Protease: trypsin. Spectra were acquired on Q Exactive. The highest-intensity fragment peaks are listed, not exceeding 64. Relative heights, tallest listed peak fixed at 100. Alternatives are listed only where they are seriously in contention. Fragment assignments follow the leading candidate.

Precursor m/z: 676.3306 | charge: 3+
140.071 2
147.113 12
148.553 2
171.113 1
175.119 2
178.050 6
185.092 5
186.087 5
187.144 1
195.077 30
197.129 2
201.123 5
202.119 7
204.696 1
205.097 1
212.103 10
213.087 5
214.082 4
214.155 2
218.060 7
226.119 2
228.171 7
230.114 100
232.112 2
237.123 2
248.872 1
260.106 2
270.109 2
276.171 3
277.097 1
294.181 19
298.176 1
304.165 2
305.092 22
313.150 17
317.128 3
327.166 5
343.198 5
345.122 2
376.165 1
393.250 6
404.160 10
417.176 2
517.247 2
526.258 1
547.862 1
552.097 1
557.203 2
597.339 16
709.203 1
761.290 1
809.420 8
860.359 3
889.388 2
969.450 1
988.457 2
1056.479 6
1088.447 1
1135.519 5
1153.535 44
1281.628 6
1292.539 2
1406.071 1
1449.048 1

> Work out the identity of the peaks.
y1 = 147.113, int PS = 185.092, y3^2 = 197.129, int IS = 201.123, a2 = 202.119, int GF = 205.097, b2-H2O = 212.103, b2-NH3 = 213.087, int GC[Carbamidomethyl] = 218.060, int VK = 228.171, b2 = 230.114, int C[Carbamidomethyl]V-CO = 232.112, int C[Carbamidomethyl]V = 260.106, int PDG = 270.109, y2-H2O = 276.171, y2 = 294.181, int GFV = 304.165, int SGC[Carbamidomethyl] = 305.092, int GC[Carbamidomethyl]V = 317.128, b3 = 343.198, int PSC[Carbamidomethyl] = 345.122, y3 = 393.250, int SGC[Carbamidomethyl]V = 404.160, int PDGF = 417.176, int PSC[Carbamidomethyl]PD = 557.203, y5 = 597.339, y7 = 809.420, y8 = 969.450, y9 = 1056.479, y10-H2O = 1135.519, y10 = 1153.535, y11 = 1281.628

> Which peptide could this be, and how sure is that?
TQISGC[Carbamidomethyl]VKPSC[Carbamidomethyl]PDGFVFK (very strong, 99%)

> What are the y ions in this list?
y1, y2, y3, y5, y7, y8, y9, y10 and y11.

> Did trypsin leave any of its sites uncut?
Zero missed sites.

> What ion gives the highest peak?
The ion observed at m/z 230.114 is b2. It represents the first 2 residues (TQ), charge 1+.